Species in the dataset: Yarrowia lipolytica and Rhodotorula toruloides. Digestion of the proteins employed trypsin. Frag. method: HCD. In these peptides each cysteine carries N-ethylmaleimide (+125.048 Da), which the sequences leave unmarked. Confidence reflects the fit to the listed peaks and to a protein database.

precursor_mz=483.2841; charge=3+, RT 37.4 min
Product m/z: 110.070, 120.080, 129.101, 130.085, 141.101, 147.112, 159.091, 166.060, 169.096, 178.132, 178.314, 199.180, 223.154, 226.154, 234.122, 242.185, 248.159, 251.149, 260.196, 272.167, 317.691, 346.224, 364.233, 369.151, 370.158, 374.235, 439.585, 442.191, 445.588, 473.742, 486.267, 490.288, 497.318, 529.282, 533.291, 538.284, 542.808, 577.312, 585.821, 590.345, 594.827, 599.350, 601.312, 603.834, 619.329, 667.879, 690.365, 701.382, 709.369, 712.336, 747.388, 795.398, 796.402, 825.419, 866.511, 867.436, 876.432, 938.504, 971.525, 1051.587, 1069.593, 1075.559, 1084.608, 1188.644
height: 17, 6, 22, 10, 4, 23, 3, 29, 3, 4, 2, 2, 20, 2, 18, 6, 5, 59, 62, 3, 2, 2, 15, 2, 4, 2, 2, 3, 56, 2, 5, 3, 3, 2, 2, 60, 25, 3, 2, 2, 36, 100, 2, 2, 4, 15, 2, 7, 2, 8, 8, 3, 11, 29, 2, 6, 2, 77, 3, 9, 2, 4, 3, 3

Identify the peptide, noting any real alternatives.
IHLLNRPATGDLK (confidence 0.99)

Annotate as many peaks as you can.
110.070 (Imm-H); 129.101 (y1-H2O); 130.085 (y1-NH3); 141.101 (int PA-CO); 147.112 (y1); 169.096 (int PA); 223.154 (a2); 242.185 (y2-H2O); 251.149 (b2); 260.196 (y2); 346.224 (b3-H2O); 364.233 (b3); 374.235 (b6++); 442.191 (int PATGD); 445.588 (y12+++); 486.267 (y9++); 497.318 (int LLNR); 533.291 (y5); 542.808 (y10++); 585.821 (b11-H2O++); 590.345 (y11-H2O++); 594.827 (b11++); 599.350 (y11++); 667.879 (y12++); 701.382 (y7); 971.525 (y9); 1084.608 (y10); 1188.644 (b11)